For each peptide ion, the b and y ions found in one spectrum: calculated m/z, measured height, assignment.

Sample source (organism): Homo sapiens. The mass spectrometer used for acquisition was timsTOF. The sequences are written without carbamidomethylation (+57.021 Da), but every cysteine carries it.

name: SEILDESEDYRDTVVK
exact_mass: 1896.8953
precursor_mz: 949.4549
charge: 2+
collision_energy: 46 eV
ions:
  - [330.166, 762, "b3"]
  - [443.250, 999, "b4"]
  - [446.297, 924, "y4"]
  - [561.324, 612, "y5"]
  - [687.320, 462, "b6"]
  - [880.489, 575, "y7"]
  - [995.516, 375, "y8"]
  - [1018.421, 350, "b9"]
  - [1340.633, 262, "y11"]
  - [1455.660, 512, "y12"]

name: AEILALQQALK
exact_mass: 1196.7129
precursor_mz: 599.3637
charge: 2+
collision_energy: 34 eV
ions:
  - [201.087, 414, "b2"]
  - [314.171, 999, "b3"]
  - [331.234, 650, "y3"]
  - [427.255, 644, "b4"]
  - [459.293, 384, "y4"]
  - [498.292, 207, "b5"]
  - [587.351, 479, "y5"]
  - [611.376, 183, "b6"]
  - [700.435, 751, "y6"]
  - [771.472, 609, "y7"]
  - [884.556, 922, "y8"]
  - [938.531, 414, "b9"]
  - [997.640, 431, "y9"]

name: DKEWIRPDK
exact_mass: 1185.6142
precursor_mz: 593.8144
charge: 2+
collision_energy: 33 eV
ions:
  - [359.193, 999, "y3"]
  - [515.294, 781, "y4"]
  - [628.378, 745, "y5"]
  - [814.457, 509, "y6"]
  - [828.436, 490, "b6"]
  - [925.489, 227, "b7"]
  - [943.500, 690, "y7"]
  - [1040.516, 445, "b8"]

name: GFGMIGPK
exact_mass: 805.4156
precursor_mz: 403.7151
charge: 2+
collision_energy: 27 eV
ions:
  - [244.166, 157, "y2"]
  - [301.187, 307, "y3"]
  - [414.271, 155, "y4"]
  - [506.243, 77, "b5"]
  - [545.312, 190, "y5"]
  - [602.333, 999, "y6"]

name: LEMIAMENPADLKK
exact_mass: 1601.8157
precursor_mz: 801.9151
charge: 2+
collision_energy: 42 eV
ions:
  - [243.134, 342, "b2"]
  - [374.174, 999, "b3"]
  - [388.292, 474, "y3"]
  - [487.258, 485, "b4"]
  - [503.319, 382, "y4"]
  - [558.296, 382, "b5"]
  - [574.356, 154, "y5"]
  - [671.409, 245, "y6"]
  - [689.336, 314, "b6"]
  - [785.452, 160, "y7"]
  - [818.379, 342, "b7"]
  - [914.494, 274, "y8"]
  - [1045.535, 257, "y9"]
  - [1116.572, 205, "y10"]
  - [1215.538, 291, "b11"]
  - [1229.656, 108, "y11"]
  - [1360.696, 160, "y12"]

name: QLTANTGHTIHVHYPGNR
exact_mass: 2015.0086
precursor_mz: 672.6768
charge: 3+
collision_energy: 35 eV
ions:
  - [421.717, 648, "y7^2"]
  - [443.236, 468, "y4"]
  - [606.299, 828, "y5"]
  - [665.842, 612, "y11^2"]
  - [694.353, 666, "y12^2"]
  - [743.358, 999, "y6"]
  - [744.876, 765, "y13^2"]
  - [801.898, 774, "y14^2"]
  - [837.416, 720, "y15^2"]
  - [842.427, 90, "y7"]
  - [887.940, 819, "y16^2"]
  - [979.486, 387, "y8"]
  - [1193.617, 495, "y10"]

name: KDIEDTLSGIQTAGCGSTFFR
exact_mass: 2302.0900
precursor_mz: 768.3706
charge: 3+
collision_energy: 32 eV
ions:
  - [244.129, 348, "b2"]
  - [437.697, 833, "y7^2"]
  - [451.727, 348, "b8^2"]
  - [552.251, 615, "y10^2"]
  - [570.303, 500, "y4"]
  - [600.809, 239, "b11^2"]
  - [616.280, 442, "y11^2"]
  - [651.333, 500, "b12^2"]
  - [657.336, 253, "y5"]
  - [702.330, 528, "b6"]
  - [714.357, 442, "y6"]
  - [715.362, 80, "b14^2"]
  - [801.391, 796, "y15^2"]
  - [815.415, 709, "b7"]
  - [874.388, 550, "y7"]
  - [902.447, 130, "b8"]
  - [931.409, 637, "y8"]
  - [959.468, 999, "b9"]
  - [973.949, 767, "y18^2"]
  - [1002.446, 217, "y9"]
  - [1072.552, 65, "b10"]
  - [1103.494, 94, "y10"]
  - [1200.611, 239, "b11"]
  - [1231.552, 210, "y11"]